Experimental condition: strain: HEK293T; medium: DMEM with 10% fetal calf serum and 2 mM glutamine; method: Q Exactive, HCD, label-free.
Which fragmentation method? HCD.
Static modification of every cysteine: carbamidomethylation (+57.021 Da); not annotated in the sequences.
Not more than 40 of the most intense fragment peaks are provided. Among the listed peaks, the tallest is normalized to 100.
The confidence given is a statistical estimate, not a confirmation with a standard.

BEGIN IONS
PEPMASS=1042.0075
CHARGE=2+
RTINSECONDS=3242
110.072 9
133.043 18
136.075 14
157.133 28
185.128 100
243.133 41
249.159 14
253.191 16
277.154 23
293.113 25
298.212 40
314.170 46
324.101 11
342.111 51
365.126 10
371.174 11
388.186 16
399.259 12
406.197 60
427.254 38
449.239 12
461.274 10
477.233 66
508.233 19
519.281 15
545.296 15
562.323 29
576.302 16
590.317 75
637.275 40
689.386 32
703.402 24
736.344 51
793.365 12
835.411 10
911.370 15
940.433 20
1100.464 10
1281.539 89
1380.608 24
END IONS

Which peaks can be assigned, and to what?
342.111: y2
911.370: y7
1281.539: y10
1380.608: y11
185.128: b2
298.212: b3
427.254: b4
590.317: b5
703.402: b6
324.101: y2-H2O
157.133: a2
399.259: a4
562.323: a5
243.133: internal LE
249.159: internal YI-CO
277.154: internal YI
293.113: internal EY
314.170: internal ALE
365.126: internal GFC
371.174: internal PCL
388.186: internal LEY-H2O
406.197: internal LEY
477.233: internal ALEY
508.233: internal PCLH
519.281: internal LEYI
637.275: internal PCLHE
736.344: internal PCLHEV
110.072: imm. H
133.043: imm. C(cam)
136.075: imm. Y

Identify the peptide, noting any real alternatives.
#1 IALEYIVPCLHEVGFCY [very high, 99%]

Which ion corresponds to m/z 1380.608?
m/z 1380.608, ion y11, the last 11 residues (VPCLHEVGFCY), charge 1+.

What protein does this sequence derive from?
Prolyl hydroxylase EGLN3 (EGLN3, Q9H6Z9), residues 14 to 30.

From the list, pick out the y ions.
y2, y7, y10 and y11.

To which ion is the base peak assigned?
The peak at m/z 185.128 belongs to b2, i.e. the first 2 residues (IA), charge 1+.